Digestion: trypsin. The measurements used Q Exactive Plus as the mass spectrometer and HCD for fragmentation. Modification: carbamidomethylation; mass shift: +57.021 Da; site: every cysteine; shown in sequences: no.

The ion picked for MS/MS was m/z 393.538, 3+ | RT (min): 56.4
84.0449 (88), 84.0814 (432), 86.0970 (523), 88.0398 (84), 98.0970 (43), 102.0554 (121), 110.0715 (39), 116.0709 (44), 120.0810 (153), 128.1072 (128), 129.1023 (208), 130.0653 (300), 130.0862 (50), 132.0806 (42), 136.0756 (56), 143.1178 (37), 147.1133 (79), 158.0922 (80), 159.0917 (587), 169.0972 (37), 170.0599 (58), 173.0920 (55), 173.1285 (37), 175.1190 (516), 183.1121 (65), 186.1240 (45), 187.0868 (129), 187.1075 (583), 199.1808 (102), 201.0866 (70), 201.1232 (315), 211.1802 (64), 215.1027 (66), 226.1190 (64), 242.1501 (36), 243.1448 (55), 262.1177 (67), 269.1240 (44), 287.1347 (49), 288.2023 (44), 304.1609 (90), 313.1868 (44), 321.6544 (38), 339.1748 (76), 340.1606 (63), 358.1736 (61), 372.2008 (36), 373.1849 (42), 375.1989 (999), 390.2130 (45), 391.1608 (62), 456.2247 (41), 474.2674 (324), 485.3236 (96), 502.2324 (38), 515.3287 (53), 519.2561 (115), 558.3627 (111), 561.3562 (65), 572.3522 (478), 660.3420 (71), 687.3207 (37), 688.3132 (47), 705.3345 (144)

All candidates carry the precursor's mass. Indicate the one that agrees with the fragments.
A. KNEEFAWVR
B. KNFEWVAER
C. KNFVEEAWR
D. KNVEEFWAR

Best fit: B
Ion matches (b and y): 2 for A, 9 for B, 3 for C and 2 for D.

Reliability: very strong, 99%
Explained peaks: imm E-H2O at 84.0449; imm K-NH3 at 84.0814; imm E at 102.0554; imm F at 120.0810; y1-NH3 at 158.0922; imm W at 159.0917; int(AE-CO) at 173.0920; y1 at 175.1190; int(AE) at 201.0866; b2-NH3 at 226.1190; b2 at 243.1448; int(NF) at 262.1177; y2-NH3 at 287.1347; y2 at 304.1609; y3-NH3 at 358.1736; b3-H2O at 372.2008; b3-NH3 at 373.1849; y3 at 375.1989; b3 at 390.2130; int(NFE) at 391.1608; y4 at 474.2674; b4-NH3 at 502.2324; b4 at 519.2561; y5 at 660.3420; b5-H2O at 687.3207; b5-NH3 at 688.3132; b5 at 705.3345